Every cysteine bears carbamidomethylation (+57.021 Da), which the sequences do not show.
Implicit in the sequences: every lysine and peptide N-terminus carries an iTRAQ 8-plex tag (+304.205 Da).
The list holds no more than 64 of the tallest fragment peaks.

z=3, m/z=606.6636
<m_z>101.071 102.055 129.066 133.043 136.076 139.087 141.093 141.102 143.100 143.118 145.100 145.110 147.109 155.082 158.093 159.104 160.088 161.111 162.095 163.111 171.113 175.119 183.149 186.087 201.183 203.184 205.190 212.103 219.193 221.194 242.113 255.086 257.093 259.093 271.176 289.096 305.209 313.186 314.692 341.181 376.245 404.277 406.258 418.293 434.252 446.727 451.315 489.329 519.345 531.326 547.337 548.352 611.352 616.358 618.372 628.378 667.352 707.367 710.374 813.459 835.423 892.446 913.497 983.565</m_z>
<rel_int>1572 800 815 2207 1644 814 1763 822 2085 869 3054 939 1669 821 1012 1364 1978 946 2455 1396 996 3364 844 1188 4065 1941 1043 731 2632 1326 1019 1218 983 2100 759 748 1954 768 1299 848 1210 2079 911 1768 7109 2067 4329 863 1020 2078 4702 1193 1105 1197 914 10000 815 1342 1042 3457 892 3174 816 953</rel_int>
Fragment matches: {"y1": 175.12, "y5": 531.33, "y6": 628.38, "y6++": 314.69, "y8": 813.46, "y10": 983.57, "b1": 434.25, "b2": 547.34, "b3": 707.37, "b4": 835.42, "b5": 892.45, "y1-NH3": 158.09, "y2-NH3": 271.18, "y6-NH3": 611.35, "a1": 406.26, "a2": 519.35, "internal PGS": 242.11, "internal PGSV": 341.18, "imm. Q": 101.07, "imm. E": 102.06, "imm. C(cam)": 133.04}
Possible identities:
* ELCQGLGQPGSVLR (prob. 99%)
Mods: only the fixed ones
Molecular formula: C70[13C]7H132N23[15N]O24S
Error: -4.5 ppm
Intensity explained: 44%
Cleavages seen: 9 of 13
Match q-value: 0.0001
Order taken from the database: G7-Q8, G10-L13

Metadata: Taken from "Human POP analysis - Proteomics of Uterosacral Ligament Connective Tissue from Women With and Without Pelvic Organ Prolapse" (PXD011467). Sample organism: Homo sapiens. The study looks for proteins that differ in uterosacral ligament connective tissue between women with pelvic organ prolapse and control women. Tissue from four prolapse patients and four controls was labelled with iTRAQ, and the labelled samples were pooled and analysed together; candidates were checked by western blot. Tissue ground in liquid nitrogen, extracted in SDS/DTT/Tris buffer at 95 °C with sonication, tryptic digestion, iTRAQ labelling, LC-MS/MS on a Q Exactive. Recorded for this sample: material: uterosacral ligament connective tissue. The proteins were cleaved with trypsin. Source instrument: Q Exactive.